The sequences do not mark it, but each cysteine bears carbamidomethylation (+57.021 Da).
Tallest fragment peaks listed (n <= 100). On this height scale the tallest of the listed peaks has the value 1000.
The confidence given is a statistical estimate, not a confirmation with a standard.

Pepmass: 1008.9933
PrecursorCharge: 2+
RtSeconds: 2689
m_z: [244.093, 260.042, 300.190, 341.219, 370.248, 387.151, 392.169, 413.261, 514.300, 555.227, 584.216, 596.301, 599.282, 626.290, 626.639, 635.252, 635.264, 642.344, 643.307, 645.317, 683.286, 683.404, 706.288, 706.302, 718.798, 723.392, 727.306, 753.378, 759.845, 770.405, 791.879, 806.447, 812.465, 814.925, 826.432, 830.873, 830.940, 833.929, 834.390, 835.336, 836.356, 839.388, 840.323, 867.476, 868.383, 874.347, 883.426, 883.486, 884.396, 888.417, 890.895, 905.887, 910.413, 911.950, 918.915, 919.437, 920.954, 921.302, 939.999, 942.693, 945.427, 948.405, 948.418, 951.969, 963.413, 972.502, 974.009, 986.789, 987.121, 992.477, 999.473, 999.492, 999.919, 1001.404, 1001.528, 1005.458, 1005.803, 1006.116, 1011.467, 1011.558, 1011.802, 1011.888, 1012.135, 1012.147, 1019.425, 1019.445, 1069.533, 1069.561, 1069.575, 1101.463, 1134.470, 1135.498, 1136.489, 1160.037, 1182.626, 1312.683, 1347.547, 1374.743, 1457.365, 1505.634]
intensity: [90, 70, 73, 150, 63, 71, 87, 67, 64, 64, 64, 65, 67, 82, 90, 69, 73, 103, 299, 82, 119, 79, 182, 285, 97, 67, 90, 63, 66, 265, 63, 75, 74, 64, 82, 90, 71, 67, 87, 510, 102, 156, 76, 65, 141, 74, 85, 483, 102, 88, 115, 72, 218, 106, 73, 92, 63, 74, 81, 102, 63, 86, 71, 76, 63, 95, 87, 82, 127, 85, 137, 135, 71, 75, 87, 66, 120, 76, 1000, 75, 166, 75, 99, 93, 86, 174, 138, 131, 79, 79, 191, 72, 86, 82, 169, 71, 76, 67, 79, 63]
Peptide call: AGIVTAEQLDAIEANEGCR (prob. 99%)
Molecular formula: C82H137N25O32S | Calculated mass: 2015.9582 Da | Error: +6.9 ppm | Matched intensity: 24% | Bond coverage: 11 of 18 | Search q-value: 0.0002 | Protein: Fatty acid oxidation complex subunit alpha (NEF87_005038, A0ABY6HZE6) | Species: Candidatus Lokiarchaeum
Interpreted peaks: y7 = 835.336; b9 = 883.486; b8 = 770.405; y10 = 1134.470; y6 = 706.288; y9 = 1019.445; b12 = 1182.626; b4 = 341.219; b11 = 1069.561; b7 = 642.344; y16^2+ = 888.417; y3 = 392.169; y8 = 948.418; y5 = 635.252; b8-NH3 = 753.378

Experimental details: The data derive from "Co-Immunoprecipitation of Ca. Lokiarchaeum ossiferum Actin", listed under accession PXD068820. This one is from Candidatus Lokiarchaeum ossiferum. Sample conditions: material: formaldehyde-crosslinked cell lysate; treatment: anti-Lokiactin antibody pull-down; extract: immunoprecipitation, on-bead digest. Digestion of the proteins employed trypsin. The experiment used timsTOF HT as its mass spectrometer.